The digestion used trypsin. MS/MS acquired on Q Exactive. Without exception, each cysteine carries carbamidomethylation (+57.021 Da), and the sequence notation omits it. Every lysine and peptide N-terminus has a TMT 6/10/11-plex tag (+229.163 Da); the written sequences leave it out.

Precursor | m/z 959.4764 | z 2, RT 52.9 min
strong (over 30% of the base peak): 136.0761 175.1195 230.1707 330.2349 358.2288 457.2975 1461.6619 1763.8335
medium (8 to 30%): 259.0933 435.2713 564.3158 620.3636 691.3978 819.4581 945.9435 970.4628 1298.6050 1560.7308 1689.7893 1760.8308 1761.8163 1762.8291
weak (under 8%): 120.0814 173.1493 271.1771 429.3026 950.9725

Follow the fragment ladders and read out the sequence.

Precursor (2+) at m/z 959.4764: neutral mass 1916.938 Da.

From a start of water plus a proton (19.018), the y ions read from the C-terminal end:
y1 175.1195: +156.1017 = R
y3 435.2713: +260.1518 = possibly F + L/I (order not shown)
y4 564.3158: +129.0445 = E
y(n) 970.4628: +406.1470 = a gap (residues unknown)
y(n) 1298.6050: +328.1422 = a gap (residues unknown)
y(n) 1461.6619: +163.0569 = Y
y(n) 1560.7308: +99.0689 = V
From the last y ion to the intact peptide (MH+): 357.21 = Q with the terminal +229.16

Reading the b ions from the N-terminus, with a proton (1.007) as the start:
b1 358.2288: +357.2215 = Q with the terminal +229.16
b2 457.2975: +99.0687 = V
b3 620.3636: +163.0661 = Y
b4 691.3978: +71.0342 = A
b5 819.4581: +128.0603 = Q

The complement of y 970.4628 lies 129.03 from b 819.4581: E

What the steps support is QVYAQE[gap 406.1470]E[gap 260.1518]R; they leave the rest open.

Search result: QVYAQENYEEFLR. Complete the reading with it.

NYE accounts for the 406.1470 gap (calc. 406.149).
FL accounts for the 260.1518 gap (calc. 260.152).
The peptide's calculated mass is 1916.947 Da.

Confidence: firm, 99%
Assigned peaks: 120.0814 (immonium F), 136.0761 (immonium Y), 175.1195 (y1+), 230.1707 (cleaved tag), 259.0933 (EE internal), 271.1771 (y2-NH3+), 330.2349 (a1+), 358.2288 (b1+), 429.3026 (a2+), 435.2713 (y3+), 457.2975 (b2+), 564.3158 (y4+), 620.3636 (b3+), 691.3978 (b4+), 819.4581 (b5+), 950.9725 (precursor-NH3++), 970.4628 (y7+), 1298.6050 (y10+), 1461.6619 (y11+), 1560.7308 (y12+)